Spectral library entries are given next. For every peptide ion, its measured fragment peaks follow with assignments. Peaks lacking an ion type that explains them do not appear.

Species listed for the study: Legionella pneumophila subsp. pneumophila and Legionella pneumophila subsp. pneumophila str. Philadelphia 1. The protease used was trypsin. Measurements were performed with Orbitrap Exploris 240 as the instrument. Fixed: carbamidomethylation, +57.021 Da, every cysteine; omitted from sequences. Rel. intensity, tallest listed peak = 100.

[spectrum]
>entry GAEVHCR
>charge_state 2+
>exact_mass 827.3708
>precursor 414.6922
"M/Z","Rel. Int.","assignment"
"129.066","100","b2"
"175.119","96","y1"
"258.109","53","b3"
"335.148","53","y2"
"472.210","82","y3"
"571.273","29","y4"
Match probability: 0.98

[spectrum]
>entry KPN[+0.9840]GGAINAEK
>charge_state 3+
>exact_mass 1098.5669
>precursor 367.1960
"M/Z","Rel. Int.","assignment"
"129.102","29","y1-H2O"
"130.086","18","y1-NH3"
"147.113","33","y1"
"158.093","11","int(NA-CO)"
"186.087","14","int(NA)"
"213.088","9","int(PN[+0.9840])"
"226.155","7","b2"
"258.145","30","y2-H2O"
"270.110","6","int(PN[+0.9840]G)"
"276.155","21","y2"
"301.112","7","int(N[+0.9840]GGA)"
"315.129","11","int(NAE)"
"323.171","4","b3-H2O"
"327.131","11","int(PN[+0.9840]GG)"
"341.184","4","b3"
"347.192","22","y3"
"398.164","24","int(PN[+0.9840]GGA)"
"444.209","22","y4-NH3"
"455.223","29","b5"
"461.235","45","y4"
"498.270","18","a6"
"508.249","6","b6-H2O"
"526.261","100","b6"
"574.318","5","y5"
"611.352","4","a7"
"639.348","7","b7"
Match probability: 0.98